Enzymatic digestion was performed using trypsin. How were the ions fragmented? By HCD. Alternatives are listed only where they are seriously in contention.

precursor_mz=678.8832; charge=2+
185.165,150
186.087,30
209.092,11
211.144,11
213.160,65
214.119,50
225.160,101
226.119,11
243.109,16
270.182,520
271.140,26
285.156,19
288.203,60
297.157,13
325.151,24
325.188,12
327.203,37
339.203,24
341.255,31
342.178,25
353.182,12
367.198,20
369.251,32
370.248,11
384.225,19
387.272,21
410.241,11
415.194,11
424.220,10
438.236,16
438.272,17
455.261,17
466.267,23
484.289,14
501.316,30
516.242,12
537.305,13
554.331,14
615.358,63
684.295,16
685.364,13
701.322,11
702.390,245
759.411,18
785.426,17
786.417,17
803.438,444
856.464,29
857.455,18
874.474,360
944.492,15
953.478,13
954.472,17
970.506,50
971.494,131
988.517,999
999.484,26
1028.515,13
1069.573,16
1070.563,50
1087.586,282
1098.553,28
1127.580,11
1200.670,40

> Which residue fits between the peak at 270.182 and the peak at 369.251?
Difference 99.069, in line with valine (V) (residue mass 99.068).

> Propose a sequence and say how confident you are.
GVLVNATSNNVIR 0.99

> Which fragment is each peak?
y2	288.203
y3	387.272
y4	501.316
y5	615.358
y6	702.390
y7	803.438
y8	874.474
y9	988.517
y10	1087.586
y11	1200.670
b3	270.182
b4	369.251
b6	554.331
b11	1069.573
y3-NH3	370.248
y4-NH3	484.289
y6-NH3	685.364
y7-H2O	785.426
y7-NH3	786.417
y8-NH3	857.455
y9-NH3	971.494
y10-NH3	1070.563
b5-NH3	466.267
b6-NH3	537.305
b10-NH3	953.478
a4	341.255
VL-CO internal	185.165
NA internal	186.087
VL internal	213.160
VN internal	214.119
VNA internal	285.156
LVN internal	327.203
SNNV internal	415.194

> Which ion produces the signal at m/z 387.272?
That's y3 at m/z 387.272, in other words the last 3 residues (VIR), charge 1+.

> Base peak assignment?
The ion y9 accounts for m/z 988.517: the last 9 residues (NATSNNVIR), charge 1+.

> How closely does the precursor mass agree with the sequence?
m/z calculated: 678.8833. Resulting error: -0.2 ppm.